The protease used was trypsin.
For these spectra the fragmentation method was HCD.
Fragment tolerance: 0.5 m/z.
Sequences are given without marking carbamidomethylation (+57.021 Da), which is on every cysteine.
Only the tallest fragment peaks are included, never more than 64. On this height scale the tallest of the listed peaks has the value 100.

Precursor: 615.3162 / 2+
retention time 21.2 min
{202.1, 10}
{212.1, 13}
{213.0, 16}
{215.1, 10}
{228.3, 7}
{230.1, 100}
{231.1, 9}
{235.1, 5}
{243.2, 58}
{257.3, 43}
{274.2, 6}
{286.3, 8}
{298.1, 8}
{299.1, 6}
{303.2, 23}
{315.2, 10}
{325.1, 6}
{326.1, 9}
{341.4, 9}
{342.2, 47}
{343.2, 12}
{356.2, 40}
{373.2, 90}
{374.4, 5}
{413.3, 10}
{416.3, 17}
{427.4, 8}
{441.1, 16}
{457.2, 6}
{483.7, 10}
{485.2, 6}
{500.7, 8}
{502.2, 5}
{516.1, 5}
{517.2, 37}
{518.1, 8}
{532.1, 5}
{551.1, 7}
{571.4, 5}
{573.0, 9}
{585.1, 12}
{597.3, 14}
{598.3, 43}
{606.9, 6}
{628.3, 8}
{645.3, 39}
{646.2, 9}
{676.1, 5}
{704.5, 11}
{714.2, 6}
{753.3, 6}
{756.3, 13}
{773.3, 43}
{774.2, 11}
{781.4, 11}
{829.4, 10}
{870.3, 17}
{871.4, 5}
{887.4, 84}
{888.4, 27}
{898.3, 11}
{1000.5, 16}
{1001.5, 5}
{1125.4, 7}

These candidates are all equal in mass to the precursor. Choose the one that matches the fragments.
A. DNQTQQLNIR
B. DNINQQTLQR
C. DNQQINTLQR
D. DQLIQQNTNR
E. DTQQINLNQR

Selected: B, DNINQQTLQR.

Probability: 0.99
Peaks accounted for: a2 at 202.1, b2-H2O at 212.1, b2-NH3 at 213.0, b2 at 230.1, y2 at 303.2, a3 at 315.2, b3-H2O at 325.1, b3-NH3 at 326.1, y3 at 416.3, b4 at 457.2, y8(2+) at 500.7, y4 at 517.2, y4 13C at 518.1, b5 at 585.1, y5-NH3 at 628.3, y5 at 645.3, y5 13C at 646.2, y6-NH3 at 756.3, y6 at 773.3, y6 13C at 774.2, y7-NH3 at 870.3, y7-NH3 13C at 871.4, y7 at 887.4, y7 13C at 888.4, y8 at 1000.5, y8 13C at 1001.5